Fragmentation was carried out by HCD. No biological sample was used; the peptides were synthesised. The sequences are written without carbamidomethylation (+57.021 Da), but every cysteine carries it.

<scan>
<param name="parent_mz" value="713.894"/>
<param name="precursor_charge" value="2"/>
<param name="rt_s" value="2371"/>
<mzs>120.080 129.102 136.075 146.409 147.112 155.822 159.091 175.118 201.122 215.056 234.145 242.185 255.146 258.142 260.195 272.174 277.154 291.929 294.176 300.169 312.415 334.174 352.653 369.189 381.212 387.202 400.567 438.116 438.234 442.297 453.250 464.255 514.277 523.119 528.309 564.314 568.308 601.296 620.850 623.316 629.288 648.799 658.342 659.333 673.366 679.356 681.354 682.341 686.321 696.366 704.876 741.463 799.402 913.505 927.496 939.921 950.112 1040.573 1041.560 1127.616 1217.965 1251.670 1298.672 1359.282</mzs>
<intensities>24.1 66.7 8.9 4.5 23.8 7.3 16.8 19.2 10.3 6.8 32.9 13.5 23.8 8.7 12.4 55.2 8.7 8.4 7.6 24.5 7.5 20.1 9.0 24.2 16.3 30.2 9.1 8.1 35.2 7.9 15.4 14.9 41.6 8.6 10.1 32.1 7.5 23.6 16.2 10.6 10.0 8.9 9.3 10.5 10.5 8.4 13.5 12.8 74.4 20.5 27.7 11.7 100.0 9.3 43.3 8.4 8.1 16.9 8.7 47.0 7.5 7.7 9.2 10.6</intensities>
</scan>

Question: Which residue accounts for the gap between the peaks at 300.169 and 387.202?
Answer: A gap of 87.033 fits serine (S), residue mass 87.032.

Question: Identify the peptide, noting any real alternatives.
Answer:
* WLSLKLGDAGNPR, secure, 99%

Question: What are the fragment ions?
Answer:
799.402: y8
686.321: y7
272.174: y2
1127.616: y11
927.496: y9
514.277: y5
564.314: y11++
387.202: b3
704.876: prec-H2O++
300.169: b2
369.189: b3-H2O
255.146: y2-NH3
175.118: y1
1040.573: y10
159.091: imm. W
620.850: y12++
464.255: y9++
242.185: internal LK
741.463: b6
201.122: internal LS
629.288: y6
913.505: b8
1041.560: b10
442.297: internal LSLK